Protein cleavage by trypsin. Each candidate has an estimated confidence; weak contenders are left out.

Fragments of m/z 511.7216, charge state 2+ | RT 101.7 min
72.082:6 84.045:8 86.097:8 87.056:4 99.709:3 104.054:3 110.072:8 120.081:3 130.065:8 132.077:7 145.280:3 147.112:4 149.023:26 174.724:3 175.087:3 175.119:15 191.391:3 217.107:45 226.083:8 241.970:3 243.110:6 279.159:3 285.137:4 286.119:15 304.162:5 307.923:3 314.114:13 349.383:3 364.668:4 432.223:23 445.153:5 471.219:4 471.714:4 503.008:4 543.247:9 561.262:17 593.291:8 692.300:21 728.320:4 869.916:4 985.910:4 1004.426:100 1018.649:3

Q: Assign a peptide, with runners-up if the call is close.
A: QW(ox)MEQER - 95%

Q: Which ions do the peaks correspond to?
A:
y3	432.223
y5	692.300
y4	561.262
y1	175.119
b2-17	314.114
y4-18	543.247
imm(E-18)	84.045
y2	304.162
b3-17	445.153
imm(M)	104.054

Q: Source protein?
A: Hydantoinase B/oxoprolinase family protein (HG562_03450, A0AAE7TSL7, Helicobacter pylori), residues 684 to 690; the same sequence is also encoded elsewhere (other genes: 18).

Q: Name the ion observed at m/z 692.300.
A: The peak at m/z 692.300 is the ion y5, which here means the last 5 residues (MEQER), charge 1+.

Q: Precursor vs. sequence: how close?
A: The theoretical value, m/z 511.7216, yields a relative error of -0.1 ppm.

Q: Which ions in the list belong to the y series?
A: y1, y2, y3, y4 and y5.